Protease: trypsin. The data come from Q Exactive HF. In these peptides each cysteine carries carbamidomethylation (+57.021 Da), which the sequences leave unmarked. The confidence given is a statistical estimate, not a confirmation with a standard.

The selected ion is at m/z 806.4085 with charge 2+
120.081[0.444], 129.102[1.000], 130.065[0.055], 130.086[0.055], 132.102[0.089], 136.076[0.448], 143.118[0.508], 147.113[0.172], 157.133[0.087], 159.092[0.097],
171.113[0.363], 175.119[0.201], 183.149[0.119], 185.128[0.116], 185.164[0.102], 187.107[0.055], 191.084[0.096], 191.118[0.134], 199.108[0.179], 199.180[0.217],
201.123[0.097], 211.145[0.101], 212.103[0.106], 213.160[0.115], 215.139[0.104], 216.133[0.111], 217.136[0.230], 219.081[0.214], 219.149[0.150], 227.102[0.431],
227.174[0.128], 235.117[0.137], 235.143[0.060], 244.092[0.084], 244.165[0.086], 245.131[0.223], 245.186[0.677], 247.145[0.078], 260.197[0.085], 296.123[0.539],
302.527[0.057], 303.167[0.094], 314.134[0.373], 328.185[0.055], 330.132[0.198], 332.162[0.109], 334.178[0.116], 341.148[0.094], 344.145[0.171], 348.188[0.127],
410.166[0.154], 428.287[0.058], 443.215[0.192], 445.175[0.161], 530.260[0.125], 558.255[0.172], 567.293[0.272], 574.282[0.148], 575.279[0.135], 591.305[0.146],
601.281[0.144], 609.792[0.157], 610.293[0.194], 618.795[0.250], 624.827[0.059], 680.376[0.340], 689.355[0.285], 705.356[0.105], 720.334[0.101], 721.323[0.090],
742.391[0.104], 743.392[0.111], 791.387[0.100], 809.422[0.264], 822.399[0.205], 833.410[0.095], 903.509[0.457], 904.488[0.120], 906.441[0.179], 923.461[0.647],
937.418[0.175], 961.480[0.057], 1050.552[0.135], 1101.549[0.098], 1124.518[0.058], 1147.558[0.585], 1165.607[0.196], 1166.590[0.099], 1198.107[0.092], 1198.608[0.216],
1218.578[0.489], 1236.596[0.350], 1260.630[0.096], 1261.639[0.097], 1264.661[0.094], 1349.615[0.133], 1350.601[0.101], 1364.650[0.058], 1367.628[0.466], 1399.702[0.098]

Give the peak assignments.
132.102  y_1
245.186  y_2
689.355  y_6
567.293  b_5
680.376  b_6
809.422  b_7
923.461  b_8
575.279  b_10^2
1236.596  b_11
618.795  b_11^2
1367.628  b_12
227.174  y_2-18
574.282  y_5-18
906.441  b_8-17
1218.578  b_11-18
609.792  b_11-18^2
610.293  b_11-17^2
1349.615  b_12-18
1350.601  b_12-17
191.118  a_2
296.123  internal-PES-18
314.134  internal-PES
332.162  internal-SML
334.178  internal-GYI
341.148  internal-ENP
445.175  internal-PESM
558.255  internal-PESML
120.081  imm(F)
136.076  imm(Y)

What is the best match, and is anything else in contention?
AFKGYIENPESMLL
Match confidence: secure

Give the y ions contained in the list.
y1, y2 and y6.

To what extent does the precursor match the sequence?
Using the theoretical m/z of 806.4080, one obtains an error of +0.6 ppm.